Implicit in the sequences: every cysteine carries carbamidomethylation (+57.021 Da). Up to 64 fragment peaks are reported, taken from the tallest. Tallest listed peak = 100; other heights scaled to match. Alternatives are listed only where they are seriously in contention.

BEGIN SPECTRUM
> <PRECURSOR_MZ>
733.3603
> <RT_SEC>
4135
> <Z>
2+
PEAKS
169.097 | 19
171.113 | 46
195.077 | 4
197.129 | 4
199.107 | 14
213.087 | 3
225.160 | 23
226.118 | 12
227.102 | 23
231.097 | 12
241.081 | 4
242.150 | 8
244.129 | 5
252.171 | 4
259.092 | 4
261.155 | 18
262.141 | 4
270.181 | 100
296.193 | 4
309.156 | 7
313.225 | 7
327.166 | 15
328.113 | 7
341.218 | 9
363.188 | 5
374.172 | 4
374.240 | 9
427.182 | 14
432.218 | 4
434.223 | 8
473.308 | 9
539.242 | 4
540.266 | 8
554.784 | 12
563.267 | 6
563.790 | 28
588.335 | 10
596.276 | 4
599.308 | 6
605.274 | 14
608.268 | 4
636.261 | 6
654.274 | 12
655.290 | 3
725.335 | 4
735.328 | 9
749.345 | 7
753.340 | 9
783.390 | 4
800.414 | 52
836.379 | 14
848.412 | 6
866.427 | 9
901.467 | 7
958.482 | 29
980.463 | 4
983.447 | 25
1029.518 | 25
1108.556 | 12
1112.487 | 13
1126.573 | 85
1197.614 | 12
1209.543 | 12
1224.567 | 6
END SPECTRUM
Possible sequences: {"LQCGTLVFDGEAR": "60%"}
Precursor neutral mass: 1464.706 Da
Interpreted peaks: 432.218 [y4], 1224.567 [y11], 242.150 [b2], 901.467 [b8-H2O]
Likely co-fragmented peptide: EEPEFSWEATDK (2+), giving 259.092 [b2], 262.141 [y2], 363.188 [y3], 434.223 [y4], 563.267 [y5], 749.345 [y6], 836.379 [y7], 983.447 [y8], 1112.487 [y9], 1209.543 [y10]

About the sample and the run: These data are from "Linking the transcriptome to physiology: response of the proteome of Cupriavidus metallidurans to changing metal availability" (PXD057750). Organism of origin: Cupriavidus metallidurans CH34. Sample conditions: medium: Tris-buffered mineral salt medium with sodium gluconate. Enzyme: trypsin. Acquisition details: instrument Orbitrap Exploris 480, fragmentation HCD.